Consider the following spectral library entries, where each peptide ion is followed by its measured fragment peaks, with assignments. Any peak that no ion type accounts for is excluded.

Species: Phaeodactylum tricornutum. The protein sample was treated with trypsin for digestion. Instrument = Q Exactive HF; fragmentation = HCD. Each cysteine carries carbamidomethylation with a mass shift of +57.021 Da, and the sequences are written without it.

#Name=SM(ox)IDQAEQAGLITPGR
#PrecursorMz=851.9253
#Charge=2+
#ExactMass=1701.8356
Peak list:
101.071 [24] <imm(Q)>
171.076 [12] <b2-CH4SO>
175.119 [67] <y1>
235.075 [85] <b2>
312.165 [15] <y3-NH3>
329.193 [100] <y3>
348.158 [18] <b3>
430.241 [85] <y4>
463.182 [12] <b4>
543.324 [27] <y5>
662.287 [7] <b6>
713.433 [37] <y7>
784.469 [35] <y8>
912.525 [36] <y9>
1041.570 [48] <y10>
1112.609 [42] <y11>
1223.626 [20] <y12-NH3>
1240.660 [20] <y12>
1355.703 [32] <y13>
1468.765 [15] <y14>
Probability: 0.99

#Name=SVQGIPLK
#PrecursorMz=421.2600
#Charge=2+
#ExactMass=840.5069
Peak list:
101.071 [11] <imm(Q)>
129.102 [38] <y1-H2O>
130.086 [24] <y1-NH3>
147.113 [42] <y1>
159.113 [100] <a2>
169.097 [3] <b2-H2O>
187.107 [16] <b2>
260.197 [19] <y2>
299.170 [8] <internal-QGI>
339.239 [3] <y3-H2O>
357.249 [61] <y3>
527.351 [3] <y5>
638.384 [9] <y6-NH3>
655.414 [4] <y6>
Probability: 0.95

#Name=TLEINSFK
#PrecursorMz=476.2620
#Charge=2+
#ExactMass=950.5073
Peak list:
120.081 [41] <imm(F)>
129.102 [23] <y1-H2O>
130.086 [6] <y1-NH3>
147.113 [9] <y1>
187.144 [100] <a2>
215.140 [20] <b2>
381.212 [8] <y3>
495.257 [9] <y4>
608.336 [9] <y5>
737.384 [11] <y6>
Probability: 0.99